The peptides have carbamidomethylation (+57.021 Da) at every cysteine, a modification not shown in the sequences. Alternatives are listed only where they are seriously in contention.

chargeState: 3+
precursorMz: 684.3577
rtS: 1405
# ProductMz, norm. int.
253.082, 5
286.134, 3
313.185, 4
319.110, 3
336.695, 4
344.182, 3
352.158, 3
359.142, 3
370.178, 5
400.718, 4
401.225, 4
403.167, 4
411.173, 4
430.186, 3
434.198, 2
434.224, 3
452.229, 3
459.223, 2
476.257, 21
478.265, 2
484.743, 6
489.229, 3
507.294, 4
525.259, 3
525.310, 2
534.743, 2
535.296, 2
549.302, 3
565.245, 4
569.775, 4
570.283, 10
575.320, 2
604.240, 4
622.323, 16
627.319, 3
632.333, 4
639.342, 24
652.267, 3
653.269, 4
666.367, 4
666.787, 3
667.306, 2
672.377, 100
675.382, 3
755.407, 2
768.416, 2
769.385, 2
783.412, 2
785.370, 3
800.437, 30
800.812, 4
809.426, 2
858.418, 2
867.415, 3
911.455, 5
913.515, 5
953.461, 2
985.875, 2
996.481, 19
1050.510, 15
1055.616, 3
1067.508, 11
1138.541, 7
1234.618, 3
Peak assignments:
476.257: y4
575.320: y5 +V
672.377: y6 +P
336.695: y6(2+)
800.437: y7 +Q
400.718: y7(2+)
913.515: y8 +L
1055.616: y10 +AA
370.178: b4
639.342: b7 +VGL
996.481: b10 +PME
1067.508: b11 +A
1138.541: b12 +A
459.223: y4-NH3
783.412: y7-NH3
352.158: b4-H2O
622.323: b7-NH3
1050.510: b11-NH3
1234.618: b13-NH3
313.185: internal ALQ
Proposed sequence: NPGTVGLPMEAALQPVPGFR
Match probability: 90%
PTMs: none
Chemical formula: C92H147N25O26S
Error: -7.7 ppm
Intensity explained: 66%
Bonds covered: 9 of 19
Species: Akkermansia muciniphila
Order not shown by the fragments: N1-T4, V5-L7, P8-E10, P17-R20

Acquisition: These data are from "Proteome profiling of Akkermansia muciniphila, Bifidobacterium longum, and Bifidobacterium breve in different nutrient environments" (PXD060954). Derived from Akkermansia muciniphila ATCC BAA-835. Sample conditions: strain: ATCC BAA-835; treatment: monoculture; medium: BHI base medium; material: cell pellet; time: 24 h. Proteins were proteolysed with trypsin. Which instrument? timsTOF Pro.